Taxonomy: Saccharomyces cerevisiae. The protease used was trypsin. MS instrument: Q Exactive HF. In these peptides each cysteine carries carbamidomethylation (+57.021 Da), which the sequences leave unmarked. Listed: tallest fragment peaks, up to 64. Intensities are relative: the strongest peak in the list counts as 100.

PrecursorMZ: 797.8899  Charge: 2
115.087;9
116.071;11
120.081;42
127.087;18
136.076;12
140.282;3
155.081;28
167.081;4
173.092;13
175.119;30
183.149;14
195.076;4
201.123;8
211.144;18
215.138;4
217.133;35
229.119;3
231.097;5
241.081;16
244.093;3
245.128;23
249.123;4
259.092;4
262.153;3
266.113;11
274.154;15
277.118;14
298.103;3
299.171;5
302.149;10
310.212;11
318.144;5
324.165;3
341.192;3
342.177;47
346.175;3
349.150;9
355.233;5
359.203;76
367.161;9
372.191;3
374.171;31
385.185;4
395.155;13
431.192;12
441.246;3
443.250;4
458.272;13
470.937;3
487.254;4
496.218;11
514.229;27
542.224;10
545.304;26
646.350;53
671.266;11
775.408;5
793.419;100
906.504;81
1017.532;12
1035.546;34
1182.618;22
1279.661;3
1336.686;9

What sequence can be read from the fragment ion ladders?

For precursor m/z 797.8899 and charge 2+: neutral mass 1593.765 Da.

For the y series, read from the C-terminus and start from water plus a proton (19.018):
y1 175.119: +156.101 = R
y2 262.153: +87.034 = S
y3 359.203: +97.050 = P
y4 458.272: +99.069 = V
y5 545.304: +87.032 = S
y6 646.350: +101.046 = T
y7 793.419: +147.069 = F
y8 906.504: +113.085 = L/I
y9 1035.546: +129.042 = E
y10 1182.618: +147.072 = F
y11 1279.661: +97.043 = P
y12 1336.686: +57.025 = G
Gap from the last y ion to MH+: 258.09 = possibly E + E

Combined: [258.09 Da]GPFELFTSVPSR. These steps give only the mass of each gap. Any L could be I.

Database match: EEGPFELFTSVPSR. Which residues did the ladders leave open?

258.09 Da is EE, whose residues add up to 258.085.
The whole peptide comes to 1593.767 Da, against 1593.765 measured.

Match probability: 0.99
Assigned peaks: 120.081: imm F; 127.087: GP-CO internal; 155.081: GP internal; 175.119: y1; 217.133: PF-CO internal; 231.097: a2; 241.081: b2-H2O; 245.128: PF internal; 249.123: FT internal; 259.092: b2; 262.153: y2; 277.118: FE internal; 298.103: b3-H2O; 302.149: GPF internal; 341.192: y3-H2O; 342.177: y3-NH3; 359.203: y3; 374.171: PFE internal; 395.155: b4-H2O; 431.192: EGPF internal; 441.246: y4-NH3; 458.272: y4; 487.254: PFEL internal; 542.224: b5-H2O; 545.304: y5; 646.350: y6; 671.266: b6-H2O; 775.408: y7-H2O; 793.419: y7; 906.504: y8; 1017.532: y9-H2O; 1035.546: y9; 1182.618: y10; 1279.661: y11; 1336.686: y12